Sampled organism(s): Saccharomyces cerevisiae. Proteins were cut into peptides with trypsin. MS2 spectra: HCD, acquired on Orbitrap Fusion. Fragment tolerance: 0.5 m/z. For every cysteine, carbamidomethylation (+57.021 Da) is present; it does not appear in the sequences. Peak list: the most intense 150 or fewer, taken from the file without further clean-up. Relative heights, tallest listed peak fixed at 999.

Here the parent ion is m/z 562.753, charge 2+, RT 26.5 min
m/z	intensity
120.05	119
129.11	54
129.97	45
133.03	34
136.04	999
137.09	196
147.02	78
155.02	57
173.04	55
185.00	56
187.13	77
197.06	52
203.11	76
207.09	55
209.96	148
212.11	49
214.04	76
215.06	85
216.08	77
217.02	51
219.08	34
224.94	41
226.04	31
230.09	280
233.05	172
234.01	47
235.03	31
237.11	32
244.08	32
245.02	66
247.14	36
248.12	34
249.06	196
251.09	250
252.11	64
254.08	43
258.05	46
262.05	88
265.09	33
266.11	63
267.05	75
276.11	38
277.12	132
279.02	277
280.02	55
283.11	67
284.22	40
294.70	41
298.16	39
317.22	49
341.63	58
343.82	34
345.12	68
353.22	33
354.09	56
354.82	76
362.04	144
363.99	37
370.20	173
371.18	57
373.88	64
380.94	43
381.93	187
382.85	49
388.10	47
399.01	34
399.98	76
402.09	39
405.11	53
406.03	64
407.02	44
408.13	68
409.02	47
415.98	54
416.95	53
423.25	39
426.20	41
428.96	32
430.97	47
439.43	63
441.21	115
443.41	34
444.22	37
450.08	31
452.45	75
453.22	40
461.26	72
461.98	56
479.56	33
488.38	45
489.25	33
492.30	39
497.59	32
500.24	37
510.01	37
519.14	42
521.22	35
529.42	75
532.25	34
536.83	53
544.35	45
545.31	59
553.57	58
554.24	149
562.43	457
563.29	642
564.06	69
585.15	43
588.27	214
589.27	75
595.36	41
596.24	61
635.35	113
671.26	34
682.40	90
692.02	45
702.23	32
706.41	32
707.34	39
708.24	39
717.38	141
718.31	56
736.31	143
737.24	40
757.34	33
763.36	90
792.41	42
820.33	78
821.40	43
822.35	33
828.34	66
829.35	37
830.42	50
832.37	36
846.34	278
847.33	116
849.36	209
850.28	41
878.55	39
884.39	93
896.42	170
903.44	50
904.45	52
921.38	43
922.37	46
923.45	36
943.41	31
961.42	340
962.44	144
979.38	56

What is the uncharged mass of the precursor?
The expression (m/z − 1.00728) × 2 evaluates to 1123.491 Da.

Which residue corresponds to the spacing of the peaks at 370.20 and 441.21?
gap=71.01; residue=alanine (A); residue mass=71.04

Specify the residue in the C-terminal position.
It is lysine (K).

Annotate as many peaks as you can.
155.02 y1+ +K[Label:13C(6)15N(2)], 283.11 y2+ +Q, 370.20 y3+ +S, 441.21 y4+ +A, 588.27 y5+ +F, 717.38 y6+ +E, 846.34 y7+ +E, 961.42 y8+ +D, 279.02 b2+ +YD, 408.13 b3+ +E, 423.25 y4-H2O+, 828.34 y7-H2O+, 943.41 y8-H2O+, 262.05 b2-NH3+, 519.14 b4-H2O+, 251.09 a2+, 120.05 immonium F, 371.18 y3+ 13C, 589.27 y5+ 13C, 718.31 y6+ 13C, 847.33 y7+ 13C, 962.44 y8+ 13C

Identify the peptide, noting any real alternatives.
YDEEFASQK[Label:13C(6)15N(2)], probability 99%